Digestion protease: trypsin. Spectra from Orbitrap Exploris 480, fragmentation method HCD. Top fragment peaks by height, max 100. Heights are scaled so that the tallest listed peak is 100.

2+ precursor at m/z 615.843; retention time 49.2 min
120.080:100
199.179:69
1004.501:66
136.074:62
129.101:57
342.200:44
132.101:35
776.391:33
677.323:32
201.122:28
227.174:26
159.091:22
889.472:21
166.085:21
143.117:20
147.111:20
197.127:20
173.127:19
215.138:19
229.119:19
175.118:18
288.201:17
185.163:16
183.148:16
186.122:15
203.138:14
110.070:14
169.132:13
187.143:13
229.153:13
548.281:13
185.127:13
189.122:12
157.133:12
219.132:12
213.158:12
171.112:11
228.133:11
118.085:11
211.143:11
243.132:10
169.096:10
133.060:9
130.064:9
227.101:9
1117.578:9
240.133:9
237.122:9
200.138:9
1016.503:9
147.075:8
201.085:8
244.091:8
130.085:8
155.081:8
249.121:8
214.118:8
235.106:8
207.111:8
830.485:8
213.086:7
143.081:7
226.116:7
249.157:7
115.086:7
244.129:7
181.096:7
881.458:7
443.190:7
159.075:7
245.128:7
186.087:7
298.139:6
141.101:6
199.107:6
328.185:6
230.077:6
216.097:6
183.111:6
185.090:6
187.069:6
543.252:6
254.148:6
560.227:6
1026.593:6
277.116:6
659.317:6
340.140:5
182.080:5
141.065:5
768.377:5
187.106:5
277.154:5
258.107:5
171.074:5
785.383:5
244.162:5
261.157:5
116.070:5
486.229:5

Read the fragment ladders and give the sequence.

The precursor sits at m/z 615.843 with charge 2+, so the neutral mass is 1229.671 Da.

y ions read from the C-terminal end; the starting point is water plus a proton (19.018):
y1 175.118: +156.100 = R
y2 288.201: +113.083 = L/I
y4 548.281: +260.080 = perhaps E + M (order unknown)
y5 677.323: +129.042 = E
y6 776.391: +99.068 = V
y7 889.472: +113.081 = L/I
y8 1004.501: +115.029 = D
y9 1117.578: +113.077 = L/I
Whole peptide (MH+) minus the last y ion: 113.10 = L/I

b series from the N-terminal end, starting value H+ (1.007):
b2 227.174: +226.167 = possibly L/I + L/I
b3 342.200: +115.026 = D

The steps fix LLDLVE[gap 260.080]LR, where a mass stands for residues that they leave open. Any L could be I.

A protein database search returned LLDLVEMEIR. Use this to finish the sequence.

ME weighs 260.083, for the gap of 260.080.
Total: 1229.669 Da calculated, 1229.671 Da from the precursor.

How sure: confident
What each peak is: 199.179 (a2+), 1004.501 (y8+), 342.200 (b3+), 776.391 (y6+), 677.323 (y5+), 227.174 (b2+), 889.472 (y7+), 175.118 (y1+), 288.201 (y2+), 548.281 (y4+), 1117.578 (y9+), 328.185 (internal DLV), 659.317 (y5-H2O+)